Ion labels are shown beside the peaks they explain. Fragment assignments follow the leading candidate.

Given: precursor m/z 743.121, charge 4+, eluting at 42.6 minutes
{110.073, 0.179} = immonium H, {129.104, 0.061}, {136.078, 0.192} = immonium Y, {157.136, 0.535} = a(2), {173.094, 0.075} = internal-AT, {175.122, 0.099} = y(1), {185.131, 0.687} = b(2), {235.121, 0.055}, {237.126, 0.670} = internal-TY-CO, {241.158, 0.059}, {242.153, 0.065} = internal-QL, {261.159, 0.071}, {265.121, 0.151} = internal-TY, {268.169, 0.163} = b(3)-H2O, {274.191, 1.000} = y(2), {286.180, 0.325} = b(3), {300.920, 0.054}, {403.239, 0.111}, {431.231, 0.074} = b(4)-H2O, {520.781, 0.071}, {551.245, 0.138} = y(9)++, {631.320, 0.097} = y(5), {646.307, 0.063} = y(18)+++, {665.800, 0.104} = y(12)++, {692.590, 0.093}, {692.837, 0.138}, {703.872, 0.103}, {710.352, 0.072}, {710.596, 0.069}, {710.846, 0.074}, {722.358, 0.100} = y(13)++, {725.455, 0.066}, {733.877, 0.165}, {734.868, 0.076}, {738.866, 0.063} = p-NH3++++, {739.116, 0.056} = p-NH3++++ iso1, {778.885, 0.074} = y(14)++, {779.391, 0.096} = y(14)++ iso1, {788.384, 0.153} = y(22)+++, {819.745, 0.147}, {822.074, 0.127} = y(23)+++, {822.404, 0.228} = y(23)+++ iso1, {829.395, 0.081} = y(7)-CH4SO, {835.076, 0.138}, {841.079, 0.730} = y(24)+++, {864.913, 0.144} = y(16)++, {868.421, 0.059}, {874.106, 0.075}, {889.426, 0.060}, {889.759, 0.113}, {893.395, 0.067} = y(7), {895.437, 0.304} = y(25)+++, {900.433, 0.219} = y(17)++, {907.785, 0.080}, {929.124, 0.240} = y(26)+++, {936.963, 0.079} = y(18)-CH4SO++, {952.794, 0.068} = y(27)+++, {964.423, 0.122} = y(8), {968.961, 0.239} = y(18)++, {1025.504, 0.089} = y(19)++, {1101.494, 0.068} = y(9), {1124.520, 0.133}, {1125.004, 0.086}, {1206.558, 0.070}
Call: LATYGTGQQLHAGDLIGTAHAM[+15.9949]DQNDVR, confident, 99%
Formula: C124H197N39O44S; Calculated mass: 2968.4097 Da; Bonds covered: 19 of 27; Precursor neutral mass: 2968.455 Da

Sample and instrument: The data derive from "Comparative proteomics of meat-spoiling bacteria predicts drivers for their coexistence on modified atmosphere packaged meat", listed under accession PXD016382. Protein cleavage by trypsin. Acquisition: HCD on Q Exactive HF-X.